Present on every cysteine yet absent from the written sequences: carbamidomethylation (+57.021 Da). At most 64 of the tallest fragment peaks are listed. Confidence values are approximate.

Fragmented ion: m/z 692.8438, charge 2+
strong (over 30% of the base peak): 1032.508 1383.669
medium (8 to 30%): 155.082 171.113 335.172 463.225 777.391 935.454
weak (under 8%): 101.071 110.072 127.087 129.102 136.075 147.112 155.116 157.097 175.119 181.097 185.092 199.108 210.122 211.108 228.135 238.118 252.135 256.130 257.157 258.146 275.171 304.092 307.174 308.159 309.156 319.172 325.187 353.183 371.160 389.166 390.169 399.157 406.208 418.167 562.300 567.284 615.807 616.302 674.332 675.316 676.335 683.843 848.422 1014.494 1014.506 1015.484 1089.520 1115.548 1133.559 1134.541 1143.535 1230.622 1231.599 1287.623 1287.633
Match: PGPTPSATNVGSSGR
Reliability: 99%
Not ruled out: -
Theoretical neutral mass: 1383.6743 Da | Precursor error: -0.9 ppm | Explained intensity: 75% | Bonds covered: 13 of 14 | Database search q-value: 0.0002 | Protein match: Protein transport protein Sec61 subunit beta (Sec61b, F7F271) | Residues: 2-16 | Species: Rattus norvegicus | Order not fixed by the main ion series: S13-G14
Annotated peaks: a(2) 127.087, internal-VG-CO 129.102, b(2) 155.082, internal-VG 157.097, internal-PT-CO 171.113, y(1) 175.119, internal-PT-H2O 181.097, internal-PS 185.092, internal-PT 199.108, internal-GPT-H2O 238.118, b(3) 252.135, internal-GPT 256.130, y(3) 319.172, a(4) 325.187, b(4)-H2O 335.172, b(4) 353.183, y(4) 406.208, y(5) 463.225, y(6) 562.300, y(12)^2 567.284, y(13)^2 615.807, y(7) 676.335, precursor-H2O^2 683.843, y(8) 777.391, y(9) 848.422, y(10) 935.454, y(11)-H2O 1014.494, y(11)-NH3 1015.484, y(11) 1032.508, y(12)-H2O 1115.548, y(12) 1133.559, y(13) 1230.622, y(14) 1287.633

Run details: Sample: Rattus norvegicus. The sample: material: primary hippocampal neurons, immunoprecipitate; time: 10 days in vitro. The digest was prepared with trypsin. MS/MS acquired on Q Exactive HF-X. Peaks come from MaxQuant's processed lists, in which most multiply charged fragments are given as 1+.